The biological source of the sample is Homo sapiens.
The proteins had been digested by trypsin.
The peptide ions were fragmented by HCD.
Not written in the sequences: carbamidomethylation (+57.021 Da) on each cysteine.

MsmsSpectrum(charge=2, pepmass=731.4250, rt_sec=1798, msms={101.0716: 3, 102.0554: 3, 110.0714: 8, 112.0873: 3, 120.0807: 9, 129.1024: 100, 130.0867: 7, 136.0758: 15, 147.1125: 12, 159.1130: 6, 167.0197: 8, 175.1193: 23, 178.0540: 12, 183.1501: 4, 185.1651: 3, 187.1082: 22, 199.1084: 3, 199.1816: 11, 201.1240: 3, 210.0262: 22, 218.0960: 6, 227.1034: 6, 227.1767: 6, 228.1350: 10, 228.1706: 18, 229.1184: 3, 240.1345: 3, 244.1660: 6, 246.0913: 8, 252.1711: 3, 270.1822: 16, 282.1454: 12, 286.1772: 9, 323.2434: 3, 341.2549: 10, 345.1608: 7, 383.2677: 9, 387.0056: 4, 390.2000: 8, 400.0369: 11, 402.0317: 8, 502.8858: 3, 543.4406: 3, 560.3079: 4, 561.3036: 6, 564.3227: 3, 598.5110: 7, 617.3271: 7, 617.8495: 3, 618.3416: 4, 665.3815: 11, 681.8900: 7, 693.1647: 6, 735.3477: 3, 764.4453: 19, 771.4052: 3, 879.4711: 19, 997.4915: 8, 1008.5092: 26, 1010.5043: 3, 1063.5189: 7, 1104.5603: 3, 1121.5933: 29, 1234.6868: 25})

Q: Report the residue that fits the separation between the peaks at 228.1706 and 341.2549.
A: For a gap of 113.0843, the match is leucine or isoleucine (L/I), with residue mass 113.0841.

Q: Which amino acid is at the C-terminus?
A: Arginine, symbol R.

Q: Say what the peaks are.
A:
- 175.1193: y1 +R
- 564.3227: y4 +FNK
- 665.3815: y5 +T
- 764.4453: y6 +V
- 879.4711: y7 +D
- 1008.5092: y8 +E
- 1121.5933: y9 +L
- 561.3036: y9++
- 1234.6868: y10 +L
- 617.8495: y10++
- 681.8900: y11++ +K
- 228.1706: b2 +VK
- 341.2549: b3 +L
- 1104.5603: y9-NH3
- 323.2434: b3-H2O
- 102.0554: imm(E)
- 112.0873: imm(R-NH3)
- 120.0807: imm(F)

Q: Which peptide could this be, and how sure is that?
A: VKLLEDVTFNKR, probability 99%

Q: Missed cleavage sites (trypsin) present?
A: The number of missed sites is 2: after K2 and K11.

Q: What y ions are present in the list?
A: y1, y4, y5, y6, y7, y8, y9, y10 and y11.

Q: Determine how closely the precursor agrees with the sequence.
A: Calculated m/z: 731.4248; error: +0.2 ppm.

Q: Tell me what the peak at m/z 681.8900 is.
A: That peak, m/z 681.8900, is y11++: the last 11 residues (KLLEDVTFNKR), charge 2+.